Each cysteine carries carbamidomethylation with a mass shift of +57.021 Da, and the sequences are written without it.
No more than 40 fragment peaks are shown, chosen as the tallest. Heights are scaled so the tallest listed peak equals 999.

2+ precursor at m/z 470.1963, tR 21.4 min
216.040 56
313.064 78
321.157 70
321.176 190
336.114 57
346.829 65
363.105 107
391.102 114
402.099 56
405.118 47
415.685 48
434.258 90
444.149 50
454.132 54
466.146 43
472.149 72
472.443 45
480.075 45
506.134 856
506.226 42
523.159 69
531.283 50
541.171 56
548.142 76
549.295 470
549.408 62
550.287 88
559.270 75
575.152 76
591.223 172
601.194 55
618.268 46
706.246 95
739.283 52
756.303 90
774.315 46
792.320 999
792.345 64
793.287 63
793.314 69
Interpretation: FY[Phospho]DLSSK (confidence 99%)
Modified residues: phosphorylation on Y2
Chemical formula: C40H59N8O16P
Mass error: -0.7 ppm
Species: Homo sapiens
Observed mass: 938.378 Da
Order not shown by the fragments: none
Fragment matches: {"321.176": "y(3)", "363.105": "a(2)", "391.102": "b(2)", "434.258": "y(4)", "472.149": "int(Y[Phospho]DL)", "506.134": "b(3)", "531.283": "y(5)-H2O", "549.295": "y(5)", "706.246": "b(5)", "774.315": "y(6)-H2O", "792.320": "y(6)", "793.287": "b(6)"}

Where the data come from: The material is from Homo sapiens. Experimental condition: strain: HEK293T; material: cell lysate; extract: TiO2 phosphopeptide enrichment. Protease: trypsin.